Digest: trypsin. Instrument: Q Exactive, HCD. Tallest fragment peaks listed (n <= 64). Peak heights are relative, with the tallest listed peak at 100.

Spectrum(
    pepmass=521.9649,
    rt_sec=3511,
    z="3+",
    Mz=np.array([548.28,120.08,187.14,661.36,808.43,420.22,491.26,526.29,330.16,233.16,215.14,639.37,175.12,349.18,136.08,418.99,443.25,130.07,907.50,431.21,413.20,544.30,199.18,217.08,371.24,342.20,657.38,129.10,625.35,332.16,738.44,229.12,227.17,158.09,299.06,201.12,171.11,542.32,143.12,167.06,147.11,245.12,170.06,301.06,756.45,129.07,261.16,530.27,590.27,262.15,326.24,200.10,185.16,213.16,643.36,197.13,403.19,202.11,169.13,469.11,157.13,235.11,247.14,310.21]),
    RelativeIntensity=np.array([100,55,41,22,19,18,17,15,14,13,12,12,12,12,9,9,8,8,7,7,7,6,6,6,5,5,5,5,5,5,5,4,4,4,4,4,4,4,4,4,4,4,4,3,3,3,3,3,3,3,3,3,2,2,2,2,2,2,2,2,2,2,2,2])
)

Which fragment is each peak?
175.12 is y1 +R, 262.15 is y2 +S, 349.18 is y3 +S, 420.22 is y4 +A, 491.26 is y5 +A, 548.28 is y6 +G, 661.36 is y7 +I, 808.43 is y8 +F, 907.50 is y9 +V, 215.14 is b2 +TI, 431.21 is b4 +TD, 544.30 is b5 +L, 657.38 is b6 +L, 756.45 is b7 +V, 158.09 is y1-NH3, 245.12 is y2-NH3, 332.16 is y3-NH3, 403.19 is y4-NH3, 530.27 is y6-H2O, 197.13 is b2-H2O, 413.20 is b4-H2O, 526.29 is b5-H2O, 639.37 is b6-H2O, 738.44 is b7-H2O, 187.14 is a2, 129.07 is internal GA, 143.12 is internal IG-CO, 171.11 is internal IG, 185.16 is internal LV-CO, 199.18 is internal LL-CO, 200.10 is internal GAA, 201.12 is internal DL-CO, 213.16 is internal LV, 217.08 is internal TD, 227.17 is internal LL, 229.12 is internal DL, 233.16 is internal FI-CO, 247.14 is internal VF, 261.16 is internal FI, 326.24 is internal LLV, 330.16 is internal ITD, 342.20 is internal DLL, 443.25 is internal ITDL, 120.08 is immonium F

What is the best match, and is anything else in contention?
TITDLLVFIGAASSR, probability 0.98

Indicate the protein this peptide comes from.
Tyrosine--tRNA ligase (tyrS, B5Y9R1, Coprothermobacter proteolyticus), residues 339 to 353.